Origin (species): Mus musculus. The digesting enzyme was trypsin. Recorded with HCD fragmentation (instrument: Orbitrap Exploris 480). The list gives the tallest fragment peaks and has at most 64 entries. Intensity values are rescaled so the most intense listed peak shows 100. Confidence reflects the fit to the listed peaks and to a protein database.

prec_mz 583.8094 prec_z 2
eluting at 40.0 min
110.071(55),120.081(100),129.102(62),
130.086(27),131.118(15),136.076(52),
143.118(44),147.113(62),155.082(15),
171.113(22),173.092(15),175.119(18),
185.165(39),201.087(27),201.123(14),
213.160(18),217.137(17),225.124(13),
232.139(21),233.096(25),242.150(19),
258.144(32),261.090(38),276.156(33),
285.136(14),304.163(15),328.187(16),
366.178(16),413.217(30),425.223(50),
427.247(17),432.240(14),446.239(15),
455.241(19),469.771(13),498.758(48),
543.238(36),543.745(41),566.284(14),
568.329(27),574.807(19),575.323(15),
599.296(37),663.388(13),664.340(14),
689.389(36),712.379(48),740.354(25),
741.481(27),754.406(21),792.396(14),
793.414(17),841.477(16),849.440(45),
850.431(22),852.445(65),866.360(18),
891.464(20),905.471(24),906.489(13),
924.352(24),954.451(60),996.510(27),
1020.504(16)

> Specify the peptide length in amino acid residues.
It has 9 residues.

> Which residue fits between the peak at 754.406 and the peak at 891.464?
A difference of 137.058 is observed; it matches histidine (H), residue mass 137.059.

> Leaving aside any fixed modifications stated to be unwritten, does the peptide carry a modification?
Nope.

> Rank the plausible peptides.
GLFHLWHEK
P(correct): 0.99
Other contenders: none found

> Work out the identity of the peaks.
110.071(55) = immonium H,120.081(100) = immonium F,129.102(62) = y1-H2O,
130.086(27) = y1-NH3,131.118(15) = unknown,136.076(52) = unknown,
143.118(44) = a2,147.113(62) = y1,155.082(15) = unknown,
171.113(22) = b2,173.092(15) = unknown,175.119(18) = unknown,
185.165(39) = unknown,201.087(27) = unknown,201.123(14) = unknown,
213.160(18) = unknown,217.137(17) = unknown,225.124(13) = unknown,
232.139(21) = unknown,233.096(25) = unknown,242.150(19) = unknown,
258.144(32) = y2-H2O,261.090(38) = unknown,276.156(33) = y2,
285.136(14) = int. FH,304.163(15) = unknown,328.187(16) = unknown,
366.178(16) = unknown,413.217(30) = y3,425.223(50) = y6++,
427.247(17) = a4,432.240(14) = unknown,446.239(15) = b7++,
455.241(19) = b4,469.771(13) = unknown,498.758(48) = y7++,
543.238(36) = unknown,543.745(41) = unknown,566.284(14) = unknown,
568.329(27) = b5,574.807(19) = p-H2O++,575.323(15) = unknown,
599.296(37) = y4,663.388(13) = unknown,664.340(14) = unknown,
689.389(36) = unknown,712.379(48) = y5,740.354(25) = unknown,
741.481(27) = unknown,754.406(21) = b6,792.396(14) = unknown,
793.414(17) = unknown,841.477(16) = unknown,849.440(45) = y6,
850.431(22) = unknown,852.445(65) = unknown,866.360(18) = unknown,
891.464(20) = b7,905.471(24) = unknown,906.489(13) = unknown,
924.352(24) = unknown,954.451(60) = unknown,996.510(27) = y7,
1020.504(16) = b8

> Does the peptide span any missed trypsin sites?
No, none.

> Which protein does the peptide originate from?
Chondroitin sulfate N-acetylgalactosaminyltransferase 1 (Csgalnact1, Q8BJQ9), residues 469 to 477 (not unique: other genes encoding it, 1).